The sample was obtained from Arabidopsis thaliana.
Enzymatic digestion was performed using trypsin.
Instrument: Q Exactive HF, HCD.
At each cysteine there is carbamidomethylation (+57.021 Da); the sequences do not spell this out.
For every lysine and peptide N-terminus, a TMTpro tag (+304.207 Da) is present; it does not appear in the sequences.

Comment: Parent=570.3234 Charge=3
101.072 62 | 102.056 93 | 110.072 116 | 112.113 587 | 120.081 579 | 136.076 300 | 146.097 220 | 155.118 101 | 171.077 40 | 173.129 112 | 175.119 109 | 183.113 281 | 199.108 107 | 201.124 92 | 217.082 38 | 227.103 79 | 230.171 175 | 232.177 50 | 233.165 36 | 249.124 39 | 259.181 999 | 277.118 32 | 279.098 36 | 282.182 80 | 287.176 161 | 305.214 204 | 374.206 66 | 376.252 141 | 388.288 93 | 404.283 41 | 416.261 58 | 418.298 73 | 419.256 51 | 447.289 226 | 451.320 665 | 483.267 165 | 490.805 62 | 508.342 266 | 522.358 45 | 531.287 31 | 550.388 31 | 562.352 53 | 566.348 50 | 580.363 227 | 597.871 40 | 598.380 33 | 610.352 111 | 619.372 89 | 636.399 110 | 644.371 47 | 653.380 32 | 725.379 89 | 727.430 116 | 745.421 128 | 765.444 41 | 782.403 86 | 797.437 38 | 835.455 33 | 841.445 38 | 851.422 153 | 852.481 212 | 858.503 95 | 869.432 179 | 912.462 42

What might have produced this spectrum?
AAYDGSLFEK (0.90)

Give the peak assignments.
451.320 (y1); 580.363 (y2); 727.430 (y3); 376.252 (b1); 447.289 (b2); 610.352 (b3); 725.379 (b4); 782.403 (b5); 869.432 (b6); 562.352 (y2-H2O); 851.422 (b6-H2O); 102.056 (imm E); 120.081 (imm F); 136.076 (imm Y); 305.214 (tag ion)

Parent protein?
Probable peroxygenase 4 (PXG4, Q9CAB7), residues 172 to 181 (other genes whose proteins hold it: 3).

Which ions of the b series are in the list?
b1, b2, b3, b4, b5 and b6.